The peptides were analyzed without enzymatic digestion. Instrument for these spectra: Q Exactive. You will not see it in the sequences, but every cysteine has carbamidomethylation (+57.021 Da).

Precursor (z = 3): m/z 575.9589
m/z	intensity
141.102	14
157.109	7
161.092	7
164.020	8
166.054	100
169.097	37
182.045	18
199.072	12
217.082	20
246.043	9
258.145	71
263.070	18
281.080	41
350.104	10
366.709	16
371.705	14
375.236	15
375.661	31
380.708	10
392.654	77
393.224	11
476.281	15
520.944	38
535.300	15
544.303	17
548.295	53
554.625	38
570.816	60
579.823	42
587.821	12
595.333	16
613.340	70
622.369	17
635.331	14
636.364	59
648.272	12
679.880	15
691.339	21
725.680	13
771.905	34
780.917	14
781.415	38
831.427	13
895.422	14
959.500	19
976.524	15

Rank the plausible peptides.
EARQKFAGAKAISSDM[Oxidation], firm, 99%

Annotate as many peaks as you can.
166.054 y1, 217.082 y2-64, 263.070 y2-18, 281.080 y2, 350.104 y3-18, 371.705 b6-18(2+), 380.708 b6(2+), 535.300 b10-18(2+), 544.303 b10(2+), 554.625 parent-64(3+), 570.816 b11-18(2+), 579.823 b11(2+), 595.333 b5-18, 613.340 b5, 636.364 b12(2+), 679.880 b13(2+), 771.905 b15-18(2+), 780.917 b15(2+), 895.422 y9, 959.500 b9

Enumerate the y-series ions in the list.
y1, y2 and y9.

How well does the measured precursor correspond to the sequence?
+1.9 ppm, based on a calculated m/z of 575.9578.

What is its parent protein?
ADP-ribosylation factor GTPase-activating protein 2 (Arfgap2, Q99K28, Mus musculus), residues 419 to 434.